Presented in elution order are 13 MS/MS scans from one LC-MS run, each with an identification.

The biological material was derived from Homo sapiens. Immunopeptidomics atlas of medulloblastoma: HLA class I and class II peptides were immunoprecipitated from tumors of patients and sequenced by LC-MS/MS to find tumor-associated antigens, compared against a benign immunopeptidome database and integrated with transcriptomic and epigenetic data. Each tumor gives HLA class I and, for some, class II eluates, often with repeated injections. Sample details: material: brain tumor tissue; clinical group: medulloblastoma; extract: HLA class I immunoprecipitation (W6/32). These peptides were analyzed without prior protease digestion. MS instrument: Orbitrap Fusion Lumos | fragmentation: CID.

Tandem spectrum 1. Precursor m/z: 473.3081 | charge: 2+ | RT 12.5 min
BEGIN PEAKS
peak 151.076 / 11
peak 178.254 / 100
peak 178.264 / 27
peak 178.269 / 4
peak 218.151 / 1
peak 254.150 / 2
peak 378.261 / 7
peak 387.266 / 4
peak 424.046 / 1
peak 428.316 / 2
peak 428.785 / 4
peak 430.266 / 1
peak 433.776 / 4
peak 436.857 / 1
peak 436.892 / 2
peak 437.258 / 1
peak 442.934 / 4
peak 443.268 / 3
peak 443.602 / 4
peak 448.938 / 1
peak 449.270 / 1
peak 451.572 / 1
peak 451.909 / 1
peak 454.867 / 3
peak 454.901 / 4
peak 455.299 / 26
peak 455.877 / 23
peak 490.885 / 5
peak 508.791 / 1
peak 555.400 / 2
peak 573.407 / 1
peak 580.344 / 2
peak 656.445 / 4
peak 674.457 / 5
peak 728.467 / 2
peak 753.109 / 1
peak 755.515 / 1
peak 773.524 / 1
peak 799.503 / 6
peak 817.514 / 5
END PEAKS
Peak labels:
y2: 218.151
b3-H2O: 254.150
y7-H2O++: 378.261
y7++: 387.266
y8-H2O++: 428.785
y5: 573.407
y6-H2O: 656.445
y6: 674.457
b7: 728.467
y7-H2O: 755.515
y7: 773.524
b8: 799.503
Ranking:
#1 ATVTKKVAK [0.90]
Molecular formula: C42H80N12O12

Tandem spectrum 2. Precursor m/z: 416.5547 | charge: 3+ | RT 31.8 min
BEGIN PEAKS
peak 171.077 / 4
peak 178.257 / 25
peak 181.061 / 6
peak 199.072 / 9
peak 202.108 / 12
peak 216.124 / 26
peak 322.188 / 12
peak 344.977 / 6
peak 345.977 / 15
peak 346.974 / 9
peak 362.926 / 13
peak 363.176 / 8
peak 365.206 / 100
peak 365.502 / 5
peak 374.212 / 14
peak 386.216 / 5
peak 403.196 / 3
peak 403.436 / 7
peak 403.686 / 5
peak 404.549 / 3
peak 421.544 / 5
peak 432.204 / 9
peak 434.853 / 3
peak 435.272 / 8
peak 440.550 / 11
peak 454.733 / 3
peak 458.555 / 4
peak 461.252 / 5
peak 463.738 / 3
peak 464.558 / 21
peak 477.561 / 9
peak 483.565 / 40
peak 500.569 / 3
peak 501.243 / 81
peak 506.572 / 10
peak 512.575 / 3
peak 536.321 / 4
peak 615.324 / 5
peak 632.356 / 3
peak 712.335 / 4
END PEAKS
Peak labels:
y2: 322.188
y6-H2O++: 365.206
y6++: 374.212
b3: 386.216
y3: 435.272
b8-H2O++: 454.733
b8++: 463.738
b4: 501.243
y4: 536.321
y5-H2O: 632.356
b6: 712.335
Ranking:
#1 RTQDPNTIFR [0.99]
Molecular formula: C53H86N18O17

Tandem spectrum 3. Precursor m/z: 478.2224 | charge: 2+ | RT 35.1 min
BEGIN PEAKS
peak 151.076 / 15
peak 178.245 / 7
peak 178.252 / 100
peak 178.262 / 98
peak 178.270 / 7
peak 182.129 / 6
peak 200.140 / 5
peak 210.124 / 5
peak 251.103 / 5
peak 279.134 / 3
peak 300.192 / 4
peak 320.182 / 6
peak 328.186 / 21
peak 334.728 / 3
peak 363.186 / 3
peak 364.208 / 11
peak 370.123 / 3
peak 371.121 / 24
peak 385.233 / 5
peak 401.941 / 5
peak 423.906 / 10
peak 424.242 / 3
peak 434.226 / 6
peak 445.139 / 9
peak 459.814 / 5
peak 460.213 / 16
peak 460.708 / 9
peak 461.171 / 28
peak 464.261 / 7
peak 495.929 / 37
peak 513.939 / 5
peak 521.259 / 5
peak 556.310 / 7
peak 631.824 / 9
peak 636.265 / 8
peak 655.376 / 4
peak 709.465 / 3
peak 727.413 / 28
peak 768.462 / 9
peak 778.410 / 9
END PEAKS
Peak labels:
b2: 251.103
y3: 320.182
y4: 434.226
y5: 521.259
b6: 636.265
Ranking:
#1 YSPSSNSTL [0.90]
Molecular formula: C40H62N10O17

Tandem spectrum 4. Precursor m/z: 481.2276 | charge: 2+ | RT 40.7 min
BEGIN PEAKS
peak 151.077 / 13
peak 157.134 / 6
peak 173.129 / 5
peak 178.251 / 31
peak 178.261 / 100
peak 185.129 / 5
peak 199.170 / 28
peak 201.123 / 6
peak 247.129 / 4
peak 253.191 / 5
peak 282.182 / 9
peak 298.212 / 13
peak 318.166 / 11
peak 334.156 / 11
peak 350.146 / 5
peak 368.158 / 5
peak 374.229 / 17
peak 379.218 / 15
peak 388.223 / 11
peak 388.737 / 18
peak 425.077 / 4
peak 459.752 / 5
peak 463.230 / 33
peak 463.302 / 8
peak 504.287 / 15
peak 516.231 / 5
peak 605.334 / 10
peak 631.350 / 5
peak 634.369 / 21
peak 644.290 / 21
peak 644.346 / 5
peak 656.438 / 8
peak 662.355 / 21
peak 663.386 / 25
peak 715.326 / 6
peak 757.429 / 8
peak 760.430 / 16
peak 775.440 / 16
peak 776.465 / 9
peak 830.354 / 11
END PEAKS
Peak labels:
a2: 173.129
b2: 201.123
y2: 247.129
y3: 318.166
b5: 516.231
b6: 644.290
b7: 715.326
b8: 830.354
Ranking:
#1 ISDEAQADL [0.90]
Molecular formula: C39H64N10O18

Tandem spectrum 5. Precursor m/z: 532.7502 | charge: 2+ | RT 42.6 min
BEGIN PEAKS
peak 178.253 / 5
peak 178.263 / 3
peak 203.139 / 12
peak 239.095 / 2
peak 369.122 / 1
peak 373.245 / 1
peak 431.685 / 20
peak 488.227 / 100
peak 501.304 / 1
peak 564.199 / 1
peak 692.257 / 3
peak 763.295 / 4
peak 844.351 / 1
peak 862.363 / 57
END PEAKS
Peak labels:
y2: 203.139
y4: 373.245
y5: 501.304
b5: 564.199
b6: 692.257
b7: 763.295
b8-H2O: 844.351
b8: 862.363
Ranking:
#1 M[Oxidation]ESAEQAVLA [0.90]
Molecular formula: C43H73N11O18S

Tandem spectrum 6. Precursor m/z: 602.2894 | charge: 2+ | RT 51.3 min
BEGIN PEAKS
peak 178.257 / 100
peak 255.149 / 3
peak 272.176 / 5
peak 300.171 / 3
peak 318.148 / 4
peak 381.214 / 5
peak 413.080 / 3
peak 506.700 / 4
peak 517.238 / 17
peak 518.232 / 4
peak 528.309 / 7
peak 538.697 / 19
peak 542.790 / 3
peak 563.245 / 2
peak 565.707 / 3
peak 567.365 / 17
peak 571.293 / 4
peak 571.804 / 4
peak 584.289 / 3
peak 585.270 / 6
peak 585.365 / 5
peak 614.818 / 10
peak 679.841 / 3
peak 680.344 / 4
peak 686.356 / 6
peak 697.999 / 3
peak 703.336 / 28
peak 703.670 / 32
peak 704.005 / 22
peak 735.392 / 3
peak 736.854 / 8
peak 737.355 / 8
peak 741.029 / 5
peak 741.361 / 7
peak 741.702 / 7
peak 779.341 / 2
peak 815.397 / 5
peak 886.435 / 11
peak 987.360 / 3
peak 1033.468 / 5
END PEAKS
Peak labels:
b3: 318.148
y3: 381.214
y9++: 517.238
b5: 518.232
y6: 686.356
y7: 815.397
y8: 886.435
y9: 1033.468
Ranking:
#1 AVM[Oxidation]AESAFSFK [0.90]
Molecular formula: C54H82N12O17S

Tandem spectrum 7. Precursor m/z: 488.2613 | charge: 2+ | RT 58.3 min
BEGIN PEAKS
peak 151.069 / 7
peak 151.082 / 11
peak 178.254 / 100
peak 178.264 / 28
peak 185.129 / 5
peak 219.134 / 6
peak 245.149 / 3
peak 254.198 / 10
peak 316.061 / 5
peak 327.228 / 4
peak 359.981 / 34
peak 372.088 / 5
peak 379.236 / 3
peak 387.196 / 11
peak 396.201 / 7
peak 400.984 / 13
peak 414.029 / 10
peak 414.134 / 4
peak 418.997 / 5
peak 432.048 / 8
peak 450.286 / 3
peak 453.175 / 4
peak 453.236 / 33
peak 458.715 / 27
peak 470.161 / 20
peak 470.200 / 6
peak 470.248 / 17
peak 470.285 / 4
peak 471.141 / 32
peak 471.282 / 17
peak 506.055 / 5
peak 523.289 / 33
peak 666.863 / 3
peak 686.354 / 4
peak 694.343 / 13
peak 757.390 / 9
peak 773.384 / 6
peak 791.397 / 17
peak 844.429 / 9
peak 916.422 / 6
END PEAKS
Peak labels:
b2: 185.129
y2: 219.134
b4: 379.236
y4: 453.236
b6: 523.289
b7: 686.354
y7: 694.343
b8: 757.390
y8-H2O: 773.384
y8: 791.397
b9: 844.429
Ranking:
#1 ALPPGSYASL [0.99]
Molecular formula: C45H70N10O14

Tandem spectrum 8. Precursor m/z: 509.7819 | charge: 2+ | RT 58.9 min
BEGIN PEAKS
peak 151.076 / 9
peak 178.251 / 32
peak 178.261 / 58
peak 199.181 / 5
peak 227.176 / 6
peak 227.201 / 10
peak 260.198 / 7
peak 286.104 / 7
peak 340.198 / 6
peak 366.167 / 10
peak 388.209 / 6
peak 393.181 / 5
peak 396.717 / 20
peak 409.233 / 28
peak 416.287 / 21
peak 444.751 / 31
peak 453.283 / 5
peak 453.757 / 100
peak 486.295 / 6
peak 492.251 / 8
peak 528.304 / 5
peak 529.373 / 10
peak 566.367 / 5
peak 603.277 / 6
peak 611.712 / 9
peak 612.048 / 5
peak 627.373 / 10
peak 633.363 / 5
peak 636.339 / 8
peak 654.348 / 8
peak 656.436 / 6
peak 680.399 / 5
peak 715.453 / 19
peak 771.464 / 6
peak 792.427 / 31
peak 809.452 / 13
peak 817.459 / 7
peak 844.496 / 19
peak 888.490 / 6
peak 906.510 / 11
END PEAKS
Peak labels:
y2: 260.198
b3-H2O: 286.104
y4: 416.287
y5: 529.373
b5: 603.277
y6: 715.453
y7: 844.496
Ranking:
#1 SSEWLGVLK [0.99]
Molecular formula: C47H75N11O14
Looks chimeric with: IPNEIIHAL, charge 2, m/z 510.30; its peaks: y3 340.198, y4 453.283, y5 566.367, b6 680.399, y7 809.452, b7 817.459, y8 906.510

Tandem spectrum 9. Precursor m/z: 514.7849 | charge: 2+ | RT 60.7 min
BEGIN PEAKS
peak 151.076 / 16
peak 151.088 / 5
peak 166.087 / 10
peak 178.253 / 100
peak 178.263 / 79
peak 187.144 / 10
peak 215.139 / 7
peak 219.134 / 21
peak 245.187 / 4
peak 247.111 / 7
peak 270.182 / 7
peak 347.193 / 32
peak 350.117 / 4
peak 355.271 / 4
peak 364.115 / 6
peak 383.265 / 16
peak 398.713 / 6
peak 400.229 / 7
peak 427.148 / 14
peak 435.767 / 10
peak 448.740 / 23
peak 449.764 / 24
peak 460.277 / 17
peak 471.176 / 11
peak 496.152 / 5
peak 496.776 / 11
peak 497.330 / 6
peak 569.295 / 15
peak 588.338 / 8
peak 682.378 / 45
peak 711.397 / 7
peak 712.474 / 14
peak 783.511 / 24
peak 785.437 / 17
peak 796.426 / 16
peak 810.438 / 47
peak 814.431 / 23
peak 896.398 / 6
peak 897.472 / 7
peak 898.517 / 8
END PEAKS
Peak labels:
a2: 187.144
b2: 215.139
y2: 219.134
y3: 347.193
y4: 460.277
b5: 569.295
y5: 588.338
b6: 682.378
y7-H2O: 796.426
b7: 810.438
y7: 814.431
b8: 897.472
Ranking:
#1 TIPEQIQSL [0.99]
Molecular formula: C45H77N11O16

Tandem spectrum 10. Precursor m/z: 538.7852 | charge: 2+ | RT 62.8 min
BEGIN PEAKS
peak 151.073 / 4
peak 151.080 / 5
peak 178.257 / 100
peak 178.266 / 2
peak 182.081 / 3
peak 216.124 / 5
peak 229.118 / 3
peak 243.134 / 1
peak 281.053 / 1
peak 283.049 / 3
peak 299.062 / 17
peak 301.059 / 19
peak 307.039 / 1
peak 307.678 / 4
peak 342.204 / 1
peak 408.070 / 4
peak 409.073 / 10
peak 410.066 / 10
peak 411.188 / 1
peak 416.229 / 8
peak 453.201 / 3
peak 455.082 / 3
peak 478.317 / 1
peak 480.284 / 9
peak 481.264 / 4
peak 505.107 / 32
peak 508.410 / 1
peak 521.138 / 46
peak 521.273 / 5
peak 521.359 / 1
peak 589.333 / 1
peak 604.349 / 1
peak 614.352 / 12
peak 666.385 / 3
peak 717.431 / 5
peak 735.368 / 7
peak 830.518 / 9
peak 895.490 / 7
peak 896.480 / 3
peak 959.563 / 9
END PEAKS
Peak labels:
y1: 182.081
b2: 229.118
b3: 342.204
y3: 411.188
b6: 666.385
y6: 735.368
b8: 895.490
Ranking:
#1 EVLPINTQY [0.90]
Molecular formula: C49H77N11O16

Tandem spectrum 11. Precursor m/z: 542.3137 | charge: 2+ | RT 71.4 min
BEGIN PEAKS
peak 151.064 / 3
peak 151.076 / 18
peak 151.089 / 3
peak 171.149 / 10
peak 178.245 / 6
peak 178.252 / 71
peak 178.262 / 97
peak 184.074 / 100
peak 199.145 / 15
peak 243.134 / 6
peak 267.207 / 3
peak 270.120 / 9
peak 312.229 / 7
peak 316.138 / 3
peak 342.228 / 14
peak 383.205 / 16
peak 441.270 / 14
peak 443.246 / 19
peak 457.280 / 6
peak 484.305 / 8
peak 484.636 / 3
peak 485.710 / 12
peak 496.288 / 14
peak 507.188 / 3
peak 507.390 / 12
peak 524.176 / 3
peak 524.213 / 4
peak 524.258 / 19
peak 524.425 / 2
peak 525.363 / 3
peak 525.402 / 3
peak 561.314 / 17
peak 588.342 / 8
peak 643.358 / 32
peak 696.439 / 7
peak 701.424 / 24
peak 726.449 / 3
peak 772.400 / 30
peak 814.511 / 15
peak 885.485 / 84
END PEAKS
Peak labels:
a2: 171.149
b2: 199.145
internal-IE: 243.134
y2: 270.120
b3: 312.229
y3: 383.205
b4: 441.270
y7++: 443.246
y4: 496.288
b5: 588.342
y5: 643.358
b6: 701.424
y6: 772.400
b7: 814.511
y7: 885.485
Ranking:
#1 VVIEFILNH [0.99]
Molecular formula: C52H82N12O13

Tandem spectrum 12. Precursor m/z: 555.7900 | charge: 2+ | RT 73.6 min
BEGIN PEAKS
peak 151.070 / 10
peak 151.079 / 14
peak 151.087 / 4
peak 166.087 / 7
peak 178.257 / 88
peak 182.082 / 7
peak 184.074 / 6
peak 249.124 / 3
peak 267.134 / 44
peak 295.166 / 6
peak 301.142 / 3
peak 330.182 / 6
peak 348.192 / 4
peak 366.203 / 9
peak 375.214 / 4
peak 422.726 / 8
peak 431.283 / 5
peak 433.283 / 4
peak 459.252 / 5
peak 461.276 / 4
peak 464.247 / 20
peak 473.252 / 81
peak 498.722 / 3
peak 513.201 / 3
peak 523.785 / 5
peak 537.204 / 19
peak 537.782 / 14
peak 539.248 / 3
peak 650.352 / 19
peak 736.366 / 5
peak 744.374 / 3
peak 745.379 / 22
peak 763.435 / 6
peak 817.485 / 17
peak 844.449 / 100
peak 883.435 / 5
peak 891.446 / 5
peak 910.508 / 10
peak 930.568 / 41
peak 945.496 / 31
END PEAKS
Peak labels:
y1: 166.087
y2-H2O: 249.124
y2: 267.134
y3-H2O: 348.192
y3: 366.203
b3: 375.214
b7++: 422.726
b8-H2O++: 464.247
b8++: 473.252
y6: 736.366
b6: 745.379
b7: 844.449
y7: 883.435
b8: 945.496
Ranking:
#1 ARFPSWVTF [0.99]
Molecular formula: C55H75N13O12

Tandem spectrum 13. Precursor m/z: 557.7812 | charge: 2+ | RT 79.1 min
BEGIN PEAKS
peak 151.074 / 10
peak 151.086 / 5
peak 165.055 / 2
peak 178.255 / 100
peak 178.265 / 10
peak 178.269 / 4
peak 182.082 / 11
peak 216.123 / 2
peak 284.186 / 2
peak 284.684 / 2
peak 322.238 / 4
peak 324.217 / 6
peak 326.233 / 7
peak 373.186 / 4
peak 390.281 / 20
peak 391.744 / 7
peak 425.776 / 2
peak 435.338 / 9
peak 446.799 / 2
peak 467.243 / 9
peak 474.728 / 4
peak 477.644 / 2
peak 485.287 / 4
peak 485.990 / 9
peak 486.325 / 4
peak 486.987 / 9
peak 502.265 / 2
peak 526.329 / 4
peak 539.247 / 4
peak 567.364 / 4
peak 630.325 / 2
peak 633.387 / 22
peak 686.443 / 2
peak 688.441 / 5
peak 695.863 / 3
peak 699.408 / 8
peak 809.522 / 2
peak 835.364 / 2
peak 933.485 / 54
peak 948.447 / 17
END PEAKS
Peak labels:
y1: 182.082
b5: 502.265
b7: 630.325
b10: 933.485
Ranking:
#1 YPAGLGAFGVY [0.90]
Molecular formula: C55H75N11O14